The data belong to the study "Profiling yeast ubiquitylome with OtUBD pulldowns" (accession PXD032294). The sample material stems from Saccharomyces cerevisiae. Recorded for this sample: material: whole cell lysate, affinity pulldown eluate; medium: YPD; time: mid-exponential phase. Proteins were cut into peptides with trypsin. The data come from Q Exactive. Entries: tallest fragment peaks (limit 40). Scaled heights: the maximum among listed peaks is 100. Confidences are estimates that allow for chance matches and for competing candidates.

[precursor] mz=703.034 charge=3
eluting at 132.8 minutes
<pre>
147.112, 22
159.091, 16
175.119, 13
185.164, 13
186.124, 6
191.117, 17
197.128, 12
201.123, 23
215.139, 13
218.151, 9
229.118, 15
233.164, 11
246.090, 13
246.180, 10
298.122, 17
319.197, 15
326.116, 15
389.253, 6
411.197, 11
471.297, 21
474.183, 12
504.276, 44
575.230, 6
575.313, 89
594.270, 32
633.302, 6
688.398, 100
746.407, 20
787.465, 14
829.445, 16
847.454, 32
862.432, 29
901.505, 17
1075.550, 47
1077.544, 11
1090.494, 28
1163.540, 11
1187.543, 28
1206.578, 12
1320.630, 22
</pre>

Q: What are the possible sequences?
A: {"KFIEVETPMMNVIAGGATAK": "very strong, 99%"}

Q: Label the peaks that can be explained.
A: 147.112 y1, 218.151 y2, 319.197 y3, 504.276 y6, 575.313 y7, 688.398 y8, 787.465 y9, 901.505 y10, 389.253 b3, 746.407 b6, 847.454 b7, 1075.550 b9, 1206.578 b10, 1320.630 b11, 201.123 y2-NH3, 186.124 b3-H2O++, 829.445 b7-H2O, 229.118 internal EV, 246.090 internal MN, 474.183 internal PMMN